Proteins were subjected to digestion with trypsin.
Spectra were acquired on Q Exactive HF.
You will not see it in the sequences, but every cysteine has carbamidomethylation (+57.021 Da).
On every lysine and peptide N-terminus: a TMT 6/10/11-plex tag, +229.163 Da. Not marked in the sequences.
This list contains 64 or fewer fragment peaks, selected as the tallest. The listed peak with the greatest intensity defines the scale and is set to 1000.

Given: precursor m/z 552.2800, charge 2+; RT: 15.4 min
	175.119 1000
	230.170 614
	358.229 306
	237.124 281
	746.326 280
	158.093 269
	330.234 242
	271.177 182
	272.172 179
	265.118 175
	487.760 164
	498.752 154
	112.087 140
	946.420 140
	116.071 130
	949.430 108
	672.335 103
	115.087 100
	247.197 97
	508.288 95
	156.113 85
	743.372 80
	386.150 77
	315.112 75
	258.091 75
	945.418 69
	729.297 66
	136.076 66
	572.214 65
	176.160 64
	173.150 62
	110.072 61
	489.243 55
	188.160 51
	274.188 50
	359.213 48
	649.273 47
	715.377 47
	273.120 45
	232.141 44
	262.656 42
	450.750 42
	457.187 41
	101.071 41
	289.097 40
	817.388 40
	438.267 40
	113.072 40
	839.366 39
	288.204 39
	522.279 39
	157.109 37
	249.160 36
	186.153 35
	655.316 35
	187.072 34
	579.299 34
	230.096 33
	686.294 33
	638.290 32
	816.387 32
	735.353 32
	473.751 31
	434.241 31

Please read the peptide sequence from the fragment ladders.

A precursor at m/z 552.2800 with charge 2+ means a neutral mass of 1102.545 Da.

Here is the y series, read from the C-terminus and starting from water plus a proton (19.018):
y1 175.119: +156.101 = R
y? 489.243: +314.124 = possibly Q + W
y? 649.273: +160.030 = C(+57.02)
y? 746.326: +97.053 = P
From the last y ion to the whole peptide (MH+): 357.23 = Q with the terminal +229.16

Here is the b series, read from the N-terminus and starting from a proton (1.007):
b1 358.229: +357.222 = Q with the terminal +229.16
b? 672.335: +314.106 = a gap of unknown composition
b? 743.372: +71.037 = A
End of the b ladder to MH+ - H2O: 342.17 = possibly R + W

The complement of y 489.243 lies 57.02 from b 672.335: G
The complement of y 175.119 lies 186.07 from b 743.372: possibly W, or A + D, or E + G

These steps get as far as QPCGA{186.07}R, leaving the gaps open.

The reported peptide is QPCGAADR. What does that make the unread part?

186.07: AD, 186.064 by calculation
Peptide mass: 1102.539 Da (calculated).

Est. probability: 0.99
Marked peaks: {"Imm-Q": 101.071, "Imm-R-NH3": 112.087, "y1-H2O": 157.109, "y1-NH3": 158.093, "y1": 175.119, "intact tag": 230.170, "y2-NH3": 273.120, "internal-CGA": 289.097, "internal-PCG": 315.112, "a1": 330.234, "b1": 358.229, "internal-PCGA": 386.150, "internal-PCGAA": 457.187, "y5": 489.243, "internal-PCGAAD": 572.214, "y6": 649.273, "b4": 672.335, "a5": 715.377, "y7-NH3": 729.297, "b5": 743.372, "y7": 746.326}